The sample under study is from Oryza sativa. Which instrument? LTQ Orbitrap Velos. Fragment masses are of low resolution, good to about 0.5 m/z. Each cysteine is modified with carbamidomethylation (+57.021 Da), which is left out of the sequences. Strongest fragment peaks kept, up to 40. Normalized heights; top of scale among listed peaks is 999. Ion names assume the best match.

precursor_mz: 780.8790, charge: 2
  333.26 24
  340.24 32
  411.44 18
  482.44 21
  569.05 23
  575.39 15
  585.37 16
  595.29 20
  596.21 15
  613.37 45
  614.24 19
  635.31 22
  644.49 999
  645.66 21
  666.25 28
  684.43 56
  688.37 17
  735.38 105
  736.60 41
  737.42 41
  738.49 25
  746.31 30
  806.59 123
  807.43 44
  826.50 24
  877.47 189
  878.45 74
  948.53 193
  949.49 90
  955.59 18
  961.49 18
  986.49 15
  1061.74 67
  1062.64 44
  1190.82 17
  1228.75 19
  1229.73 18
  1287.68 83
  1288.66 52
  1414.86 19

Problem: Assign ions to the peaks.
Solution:
* 333.26 = y2
* 575.39 = y4
* 735.38 = y5
* 806.59 = y6
* 877.47 = y7
* 948.53 = y8
* 1061.74 = y9
* 1287.68 = y11
* 644.49 = y11 2+
* 613.37 = b5
* 684.43 = b6
* 826.50 = b8
* 986.49 = b9
* 595.29 = b5-H2O
* 666.25 = b6-H2O
* 614.24 = b5 isotope
* 807.43 = y6 isotope
* 878.45 = y7 isotope
* 949.49 = y8 isotope
* 1062.64 = y9 isotope
* 1288.66 = y11 isotope

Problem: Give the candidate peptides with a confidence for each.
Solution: {"WSPELAAACEIWK": "99%"}

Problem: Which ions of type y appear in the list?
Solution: y2, y4, y5, y6, y7, y8, y9 and y11.

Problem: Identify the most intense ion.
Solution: The peak at m/z 644.49 is y11 2+: the last 11 residues (PELAAACEIWK), charge 2+.